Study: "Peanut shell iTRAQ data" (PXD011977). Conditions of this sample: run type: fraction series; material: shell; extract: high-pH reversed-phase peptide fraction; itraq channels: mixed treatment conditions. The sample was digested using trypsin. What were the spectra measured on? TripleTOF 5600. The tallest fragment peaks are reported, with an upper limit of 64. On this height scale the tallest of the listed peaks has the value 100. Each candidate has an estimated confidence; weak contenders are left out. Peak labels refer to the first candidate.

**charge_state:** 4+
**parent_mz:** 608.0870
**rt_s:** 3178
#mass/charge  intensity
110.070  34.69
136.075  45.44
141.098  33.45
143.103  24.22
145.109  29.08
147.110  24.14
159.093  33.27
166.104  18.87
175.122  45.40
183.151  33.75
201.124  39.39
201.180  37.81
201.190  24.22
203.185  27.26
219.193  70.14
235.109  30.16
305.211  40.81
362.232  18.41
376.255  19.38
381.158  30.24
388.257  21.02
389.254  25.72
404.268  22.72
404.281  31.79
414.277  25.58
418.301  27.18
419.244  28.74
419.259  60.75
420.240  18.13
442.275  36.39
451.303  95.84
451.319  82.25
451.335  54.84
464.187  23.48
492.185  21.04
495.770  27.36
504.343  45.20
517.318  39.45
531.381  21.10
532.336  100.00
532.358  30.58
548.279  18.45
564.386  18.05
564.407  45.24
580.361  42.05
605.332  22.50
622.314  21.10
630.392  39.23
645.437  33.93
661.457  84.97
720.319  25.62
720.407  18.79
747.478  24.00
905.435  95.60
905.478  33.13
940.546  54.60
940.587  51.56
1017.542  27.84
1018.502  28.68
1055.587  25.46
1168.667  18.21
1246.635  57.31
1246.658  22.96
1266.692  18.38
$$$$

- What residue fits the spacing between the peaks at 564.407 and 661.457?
  Between the peaks lies a gap of 97.050, matching proline (P), for which the residue mass is 97.053.

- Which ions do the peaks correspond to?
  y1 +K(+304.21) 451.319, y2 +I 564.407, y3 +P 661.457, b1 +(+304.21)-H 442.275, b2 +Y 605.332, b5 +GQD 905.435, b8 +IID 1246.635, a1 414.277, imm H 110.070, imm Y 136.075, cleaved tag 305.211

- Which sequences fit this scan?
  {"(+304.21)-HYGQDIIDFFDLPIK(+304.21)": "very high, 99%"}

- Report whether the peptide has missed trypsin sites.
  Missed cleavages: none.

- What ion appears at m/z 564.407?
  The signal at m/z 564.407 corresponds to y2, namely the last 2 residues (IK), charge 1+.